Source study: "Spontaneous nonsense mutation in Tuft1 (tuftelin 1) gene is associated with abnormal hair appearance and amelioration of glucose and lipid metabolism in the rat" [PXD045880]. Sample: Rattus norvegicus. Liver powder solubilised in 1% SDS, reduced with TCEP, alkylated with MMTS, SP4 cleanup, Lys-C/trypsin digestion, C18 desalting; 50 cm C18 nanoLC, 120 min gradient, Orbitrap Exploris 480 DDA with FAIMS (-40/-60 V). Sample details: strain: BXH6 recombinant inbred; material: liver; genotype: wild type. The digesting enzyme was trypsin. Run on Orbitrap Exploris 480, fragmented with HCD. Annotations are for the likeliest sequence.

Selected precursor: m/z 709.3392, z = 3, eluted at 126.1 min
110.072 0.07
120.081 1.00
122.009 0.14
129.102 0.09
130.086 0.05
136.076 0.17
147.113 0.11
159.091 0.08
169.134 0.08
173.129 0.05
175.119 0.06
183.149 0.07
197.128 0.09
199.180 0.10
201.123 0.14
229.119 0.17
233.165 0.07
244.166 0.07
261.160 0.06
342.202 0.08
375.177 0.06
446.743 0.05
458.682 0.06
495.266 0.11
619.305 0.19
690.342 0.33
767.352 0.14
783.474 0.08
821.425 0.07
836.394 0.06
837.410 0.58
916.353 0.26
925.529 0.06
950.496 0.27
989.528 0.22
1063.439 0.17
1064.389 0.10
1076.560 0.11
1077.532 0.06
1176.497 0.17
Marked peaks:
immonium F: 120.08
y1-H2O: 129.10
y1-NH3: 130.09
y1: 147.11
a2: 169.13
b2: 197.13
internal FL-CO: 233.17
internal FL: 261.16
y5: 619.31
y6: 690.34
b7: 767.35
y7: 837.41
b8: 916.35
y8: 950.50
b10: 1176.50
Call: VPEDPTQC(+45.99)FLLFANQTEK, near certain, 99%
Modified residues: methylthio (MMTS) blocking on C8
Formula: C94H144N22O30S2
Precursor mass error: +4.6 ppm
Explained intensity: 59%
Bond coverage: 8 of 17
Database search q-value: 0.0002
From protein: NADH-cytochrome b5 reductase 1 (Cyb5r1, Q5EB81)
Species: Rattus norvegicus
Measured neutral mass: 2124.996 Da